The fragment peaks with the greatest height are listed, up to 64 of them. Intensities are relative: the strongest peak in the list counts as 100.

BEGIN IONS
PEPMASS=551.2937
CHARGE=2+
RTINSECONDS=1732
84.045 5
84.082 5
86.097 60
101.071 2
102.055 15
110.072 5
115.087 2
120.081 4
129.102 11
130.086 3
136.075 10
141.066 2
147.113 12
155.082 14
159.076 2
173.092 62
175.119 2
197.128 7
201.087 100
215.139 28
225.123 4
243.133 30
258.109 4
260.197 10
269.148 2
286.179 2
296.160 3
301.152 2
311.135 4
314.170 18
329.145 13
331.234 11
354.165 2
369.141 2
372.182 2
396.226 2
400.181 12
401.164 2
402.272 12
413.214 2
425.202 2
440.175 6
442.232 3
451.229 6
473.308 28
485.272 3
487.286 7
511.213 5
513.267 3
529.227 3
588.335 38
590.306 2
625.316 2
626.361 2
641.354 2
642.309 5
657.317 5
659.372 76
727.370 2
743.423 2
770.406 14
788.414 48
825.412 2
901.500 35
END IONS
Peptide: AELEAN[Deamidated]AAAIK, probability 0.99
Monoisotopic mass: 1100.5714 Da
Explained intensity: 82%
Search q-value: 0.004
Precursor neutral mass: 1100.573 Da
Peak assignments: 84.045 is E-H2O immonium, 84.082 is K-NH3 immonium, 86.097 is L/I immonium, 102.055 is E immonium, 129.102 is y1-H2O+, 130.086 is y1-NH3+, 147.113 is y1+, 173.092 is a2+, 201.087 is b2+, 215.139 is int EL-CO, 225.123 is int EL-H2O, 243.133 is int EL, 258.109 is int AN[Deamidated]A, 260.197 is y2+, 286.179 is a3+, 296.160 is b3-H2O+, 314.170 is b3+, 329.145 is int AN[Deamidated]AA, 331.234 is y3+, 402.272 is y4+, 425.202 is b4-H2O+, 473.308 is y5+, 588.335 is y6+, 659.372 is y7+, 770.406 is y8-H2O+, 788.414 is y8+, 901.500 is y9+

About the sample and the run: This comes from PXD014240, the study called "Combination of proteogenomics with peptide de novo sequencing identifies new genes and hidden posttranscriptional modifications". Biological source: Sordaria macrospora. The sample: strain: R19027 (wild type); genotype: wild type; genome: PRJNA391581; material: mycelium; time: 7 days; medium: BMM liquid medium; method: trypsin digestion, pH 8. The digestion used trypsin.